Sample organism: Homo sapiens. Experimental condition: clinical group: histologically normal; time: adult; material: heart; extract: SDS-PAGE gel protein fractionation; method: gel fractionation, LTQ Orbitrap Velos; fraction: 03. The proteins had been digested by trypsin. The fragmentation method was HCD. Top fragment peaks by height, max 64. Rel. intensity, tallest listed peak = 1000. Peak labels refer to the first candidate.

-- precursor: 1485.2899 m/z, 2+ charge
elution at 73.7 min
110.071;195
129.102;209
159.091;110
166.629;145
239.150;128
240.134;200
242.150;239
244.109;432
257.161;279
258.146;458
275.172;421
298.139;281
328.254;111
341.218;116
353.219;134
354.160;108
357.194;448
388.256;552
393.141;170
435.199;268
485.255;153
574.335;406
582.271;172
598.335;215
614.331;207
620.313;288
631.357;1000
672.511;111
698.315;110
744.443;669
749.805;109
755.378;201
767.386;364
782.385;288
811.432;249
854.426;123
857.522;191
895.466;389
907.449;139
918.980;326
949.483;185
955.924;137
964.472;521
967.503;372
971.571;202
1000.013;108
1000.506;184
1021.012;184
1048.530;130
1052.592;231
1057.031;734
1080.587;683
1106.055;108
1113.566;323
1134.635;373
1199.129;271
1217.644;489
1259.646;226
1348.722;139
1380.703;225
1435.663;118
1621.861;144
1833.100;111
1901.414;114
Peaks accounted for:
mz,ion
275.17,y2 +QK
388.26,y3 +L
574.34,y4 +W
631.36,y5 +G
744.44,y6 +I
857.52,y7 +I
971.57,y8 +N
1134.64,y9 +Y
1348.72,y11 +VD
620.31,b6
767.39,b7 +F
854.43,b8 +S
967.50,b9 +L
1080.59,b10 +I
1217.64,b11 +H
1380.70,b12 +Y
1621.86,b15 +AGI
811.43,b15^2+
1000.01,b18^2+ +VDY
1057.03,b19^2+ +N
1113.57,b20^2+ +I
129.10,y1-18
257.16,y2-18
258.15,y2-17
614.33,y5-17
949.48,b9-18
1052.59,a10
242.15,internal LQ
244.11,internal GW
298.14,internal PEA
341.22,internal NII
357.19,internal IGW
393.14,internal DYN
435.20,internal PEAH
485.26,internal HFSL
582.27,internal PEAHF
110.07,immonium H
159.09,immonium W
1000.51,b18^2+ isotope
Leading candidate: GKPEAHFSLIHYAGIVDYNIIGWLQK
Conf.: very high, 99%
Mods: none
Formula: C141H209N35O36
Calculated monoisotopic mass: 2968.5599 Da
Precursor error: +1.8 ppm
From protein: Myosin-7 (MYH7, P12883)
Species: Homo sapiens
Precursor neutral mass: 2968.565 Da
Residues the ladder does not order: G1-H6, A13-I15, V16-D17, Q25-K26